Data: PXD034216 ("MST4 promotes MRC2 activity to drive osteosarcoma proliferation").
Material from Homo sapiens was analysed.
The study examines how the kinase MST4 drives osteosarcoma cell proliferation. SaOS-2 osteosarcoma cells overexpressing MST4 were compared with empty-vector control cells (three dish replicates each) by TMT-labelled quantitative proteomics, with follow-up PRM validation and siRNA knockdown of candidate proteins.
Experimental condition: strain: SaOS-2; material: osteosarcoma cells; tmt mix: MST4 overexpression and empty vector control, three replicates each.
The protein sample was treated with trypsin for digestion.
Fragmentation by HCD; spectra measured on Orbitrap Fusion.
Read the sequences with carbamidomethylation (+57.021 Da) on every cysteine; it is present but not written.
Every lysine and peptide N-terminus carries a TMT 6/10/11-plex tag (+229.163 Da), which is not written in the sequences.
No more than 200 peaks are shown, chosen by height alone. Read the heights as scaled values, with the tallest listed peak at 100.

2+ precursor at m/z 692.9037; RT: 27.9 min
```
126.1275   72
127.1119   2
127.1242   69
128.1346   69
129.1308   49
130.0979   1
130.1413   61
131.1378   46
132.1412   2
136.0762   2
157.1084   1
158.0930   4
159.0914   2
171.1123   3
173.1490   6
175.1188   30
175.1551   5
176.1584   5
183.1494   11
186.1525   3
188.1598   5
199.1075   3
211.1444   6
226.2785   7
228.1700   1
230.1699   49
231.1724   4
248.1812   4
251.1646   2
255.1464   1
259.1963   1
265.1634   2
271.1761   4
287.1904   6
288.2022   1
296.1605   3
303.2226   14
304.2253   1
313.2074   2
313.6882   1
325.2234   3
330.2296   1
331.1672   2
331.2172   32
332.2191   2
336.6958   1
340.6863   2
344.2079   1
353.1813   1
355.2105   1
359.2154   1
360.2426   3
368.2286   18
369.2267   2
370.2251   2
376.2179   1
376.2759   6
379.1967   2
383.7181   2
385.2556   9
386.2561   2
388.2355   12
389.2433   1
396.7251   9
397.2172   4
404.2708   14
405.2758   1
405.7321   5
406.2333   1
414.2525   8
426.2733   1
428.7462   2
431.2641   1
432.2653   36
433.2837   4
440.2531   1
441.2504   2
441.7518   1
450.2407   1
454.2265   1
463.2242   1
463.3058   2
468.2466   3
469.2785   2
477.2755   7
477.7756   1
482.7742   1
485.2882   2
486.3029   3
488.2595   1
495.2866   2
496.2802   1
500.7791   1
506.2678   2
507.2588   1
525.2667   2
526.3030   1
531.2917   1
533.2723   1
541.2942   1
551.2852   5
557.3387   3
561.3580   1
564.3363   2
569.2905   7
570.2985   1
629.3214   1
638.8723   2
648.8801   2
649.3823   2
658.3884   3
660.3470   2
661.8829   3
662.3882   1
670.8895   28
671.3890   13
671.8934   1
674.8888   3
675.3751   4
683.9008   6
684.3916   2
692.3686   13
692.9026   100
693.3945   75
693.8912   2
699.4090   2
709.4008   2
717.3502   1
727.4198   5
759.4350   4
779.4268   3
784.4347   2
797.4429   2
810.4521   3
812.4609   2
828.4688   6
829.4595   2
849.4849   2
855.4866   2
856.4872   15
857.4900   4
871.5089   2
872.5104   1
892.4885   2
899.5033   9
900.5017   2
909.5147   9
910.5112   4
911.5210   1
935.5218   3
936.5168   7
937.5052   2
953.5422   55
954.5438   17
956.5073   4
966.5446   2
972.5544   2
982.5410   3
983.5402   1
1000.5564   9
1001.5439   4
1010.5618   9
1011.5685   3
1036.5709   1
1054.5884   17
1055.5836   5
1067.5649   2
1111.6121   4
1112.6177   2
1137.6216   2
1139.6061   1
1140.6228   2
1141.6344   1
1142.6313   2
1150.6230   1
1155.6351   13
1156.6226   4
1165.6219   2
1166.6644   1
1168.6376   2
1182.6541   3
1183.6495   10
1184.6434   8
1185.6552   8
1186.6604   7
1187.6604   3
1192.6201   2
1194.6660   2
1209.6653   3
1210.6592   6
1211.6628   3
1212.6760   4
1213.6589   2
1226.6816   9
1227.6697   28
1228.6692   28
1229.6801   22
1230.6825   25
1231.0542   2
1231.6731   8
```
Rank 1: TTPPTTATPIR
Match confidence: 0.99
Elemental formula: C58[13C]4H106N15[15N]O19
Monoisotopic mass: 1383.7925 Da
Explained intensity: 61%
Bonds covered: 10 of 10
Protein's organism: Homo sapiens
Measured neutral mass: 1383.793 Da
Interpreted peaks: reporter = 126.1275 | reporter = 127.1242 | reporter = 128.1346 | reporter = 129.1308 | reporter = 130.1413 | reporter = 131.1378 | reporter+i = 132.1412 | y1-H2O = 157.1084 | y1-NH3 = 158.0930 | int TP-CO = 171.1123 | y1 = 175.1188 | int PI-CO = 183.1494 | int TP = 199.1075 | int PI = 211.1444 | intact tag = 230.1699 | intact tag+i = 231.1724 | y2-NH3 = 271.1761 | y2 = 288.2022 | int TPP = 296.1605 | a1 = 303.2226 | a1+i = 304.2253 | b1 = 331.2172 | b1+i = 332.2191 | y3-NH3 = 368.2286 | y3 = 385.2556 | y3+i = 386.2561 | a2 = 404.2708 | a2+i = 405.2758 | b2-H2O = 414.2525 | y8(2+) = 428.7462 | b2 = 432.2653 | int PPTTA = 468.2466 | y4-NH3 = 469.2785 | y9(2+) = 477.2755 | y9(2+)+i = 477.7756 | y4 = 486.3029 | y5 = 557.3387 | int PPTTAT = 569.2905 | int PPTTAT+i = 570.2985 | y6 = 658.3884 | p-H2O(2+) = 683.9008 | p-NH3(2+) = 684.3916 | p(2+) = 692.9026 | b5-H2O = 709.4008 | b5 = 727.4198 | y7 = 759.4350 | b6-H2O = 810.4521 | b6 = 828.4688 | y8 = 856.4872 | y8+i = 857.4900 | a7 = 871.5089 | a7+i = 872.5104 | b7 = 899.5033 | b7+i = 900.5017 | y9-H2O = 935.5218 | y9-NH3 = 936.5168 | y9 = 953.5422 | y9+i = 954.5438 | a8 = 972.5544 | b8-H2O = 982.5410 | b8-H2O+i = 983.5402 | b8 = 1000.5564 | y10-H2O = 1036.5709 | y10 = 1054.5884 | y10+i = 1055.5836